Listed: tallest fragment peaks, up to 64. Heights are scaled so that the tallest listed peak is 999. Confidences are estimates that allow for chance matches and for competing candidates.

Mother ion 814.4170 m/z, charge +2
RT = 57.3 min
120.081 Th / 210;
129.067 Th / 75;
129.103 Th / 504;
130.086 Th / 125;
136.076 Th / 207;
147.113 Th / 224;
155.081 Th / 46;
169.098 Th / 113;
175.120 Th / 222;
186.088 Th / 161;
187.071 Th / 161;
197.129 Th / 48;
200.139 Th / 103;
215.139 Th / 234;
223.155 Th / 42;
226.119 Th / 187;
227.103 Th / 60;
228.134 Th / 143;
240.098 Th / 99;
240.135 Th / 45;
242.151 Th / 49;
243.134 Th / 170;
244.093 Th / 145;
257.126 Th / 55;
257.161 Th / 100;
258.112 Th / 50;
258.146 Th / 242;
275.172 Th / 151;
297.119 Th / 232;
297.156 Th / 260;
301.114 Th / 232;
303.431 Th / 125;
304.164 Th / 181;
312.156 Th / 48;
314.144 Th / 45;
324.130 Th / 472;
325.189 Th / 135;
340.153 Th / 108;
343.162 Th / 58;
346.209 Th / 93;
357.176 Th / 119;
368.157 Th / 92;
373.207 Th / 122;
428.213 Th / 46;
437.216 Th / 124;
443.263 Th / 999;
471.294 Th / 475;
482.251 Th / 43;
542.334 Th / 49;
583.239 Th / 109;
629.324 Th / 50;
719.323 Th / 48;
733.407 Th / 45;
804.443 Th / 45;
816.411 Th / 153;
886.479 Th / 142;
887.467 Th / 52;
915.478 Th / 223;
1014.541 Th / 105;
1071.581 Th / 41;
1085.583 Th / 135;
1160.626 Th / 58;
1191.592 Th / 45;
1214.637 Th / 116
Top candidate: GENLEAVVSEEPQVK, probability 80%; or GENLEAVVSEEPVQK, probability 20%
Identified fragments (top candidate): y1 at 147.11, y4 at 471.29, y7 at 816.41, y8 at 915.48, y9 at 1014.54, y10 at 1085.58, y11 at 1214.64, b2 at 187.07, b3 at 301.11, y1-18 at 129.10, y1-17 at 130.09, internal PQV at 325.19, internal ENL at 357.18, internal NLEA at 428.21

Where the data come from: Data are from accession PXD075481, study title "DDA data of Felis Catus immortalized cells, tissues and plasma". The sample originates from Felis catus. Resource study building a PeptideAtlas of the domestic cat proteome from immortalized feline cell lines, several tissues and serum using DDA proteomics. Tissues come from a single healthy cat, acquired as technical replicate runs; the aim is identification coverage, not comparison between groups. Sample conditions: material: brain tissue; health: healthy. The protein sample was treated with trypsin for digestion. MS instrument: Q Exactive HF | fragmentation: HCD.